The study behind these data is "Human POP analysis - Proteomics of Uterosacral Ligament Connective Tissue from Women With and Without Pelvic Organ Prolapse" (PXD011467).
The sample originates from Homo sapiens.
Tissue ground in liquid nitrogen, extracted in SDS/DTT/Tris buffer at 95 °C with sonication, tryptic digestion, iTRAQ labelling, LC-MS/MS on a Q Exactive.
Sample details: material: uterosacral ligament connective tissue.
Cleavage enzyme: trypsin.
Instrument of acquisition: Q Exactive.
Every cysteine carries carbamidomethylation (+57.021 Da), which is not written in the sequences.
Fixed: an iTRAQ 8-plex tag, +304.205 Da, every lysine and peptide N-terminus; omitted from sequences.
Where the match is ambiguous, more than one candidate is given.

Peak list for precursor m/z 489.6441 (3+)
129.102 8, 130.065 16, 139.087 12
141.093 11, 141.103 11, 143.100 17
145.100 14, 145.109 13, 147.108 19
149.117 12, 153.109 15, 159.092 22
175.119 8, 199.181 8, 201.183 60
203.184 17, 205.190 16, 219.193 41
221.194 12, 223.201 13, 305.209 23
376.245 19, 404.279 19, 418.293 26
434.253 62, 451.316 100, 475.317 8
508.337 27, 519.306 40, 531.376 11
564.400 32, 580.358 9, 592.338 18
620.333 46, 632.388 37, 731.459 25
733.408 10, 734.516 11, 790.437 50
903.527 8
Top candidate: EWLGLIK
Probability correct: 0.50
Next best: EWIGILK 0.50
Mass alone cannot separate the I and L versions.
Peaks accounted for, taking the likeliest candidate: immonium W = 159.092; tag ion = 305.209; b1 = 434.253; y1 = 451.316; y2 = 564.400; a2 = 592.338; b2 = 620.333; b3 = 733.408; y4 = 734.516; b4 = 790.437; b5 = 903.527